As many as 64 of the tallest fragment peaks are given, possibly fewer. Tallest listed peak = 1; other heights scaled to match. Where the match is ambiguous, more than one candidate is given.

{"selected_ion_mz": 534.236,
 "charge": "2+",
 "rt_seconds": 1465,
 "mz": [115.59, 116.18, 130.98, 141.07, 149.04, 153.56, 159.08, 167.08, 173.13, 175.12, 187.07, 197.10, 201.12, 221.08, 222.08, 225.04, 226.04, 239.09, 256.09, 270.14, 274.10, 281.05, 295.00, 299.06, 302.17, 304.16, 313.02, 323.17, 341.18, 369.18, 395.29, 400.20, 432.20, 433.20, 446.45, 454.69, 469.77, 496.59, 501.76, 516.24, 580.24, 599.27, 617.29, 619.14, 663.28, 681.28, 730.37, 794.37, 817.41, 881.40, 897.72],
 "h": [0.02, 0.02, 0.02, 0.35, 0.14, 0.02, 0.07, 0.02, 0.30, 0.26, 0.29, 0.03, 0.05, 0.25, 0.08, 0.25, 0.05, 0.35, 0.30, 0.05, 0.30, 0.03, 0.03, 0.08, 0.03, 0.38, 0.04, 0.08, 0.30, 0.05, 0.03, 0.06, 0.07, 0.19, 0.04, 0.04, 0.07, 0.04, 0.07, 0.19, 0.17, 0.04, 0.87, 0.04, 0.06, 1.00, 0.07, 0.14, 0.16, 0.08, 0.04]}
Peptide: ADSLTM(+15.99)EER
ID confidence: 99%
Share of listed intensity explained: 65% | Bonds covered: 7 of 8 | From protein: Septin-12 (SEPTIN12, Q8IYM1) | Position in protein: 196-204 | Species: Homo sapiens | Precursor neutral mass: 1066.457 Da | Residues whose order the peaks leave open: A1-D2
Matched peaks: 159.08 = a2; 173.13 = SL-CO internal; 175.12 = y1; 187.07 = b2; 201.12 = SL internal; 256.09 = b3-H2O; 274.10 = b3; 302.17 = SLT internal; 304.16 = y2; 369.18 = b4-H2O; 432.20 = y7-H2O++; 433.20 = y3; 516.24 = y4-CH4SO; 580.24 = y4; 617.29 = y5-CH4SO; 663.28 = y5-H2O; 681.28 = y5; 730.37 = y6-CH4SO; 794.37 = y6; 817.41 = y7-CH4SO; 881.40 = y7

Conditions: Organism: Homo sapiens. Enzymatic digestion was performed using trypsin. Ion dissociation was performed by HCD.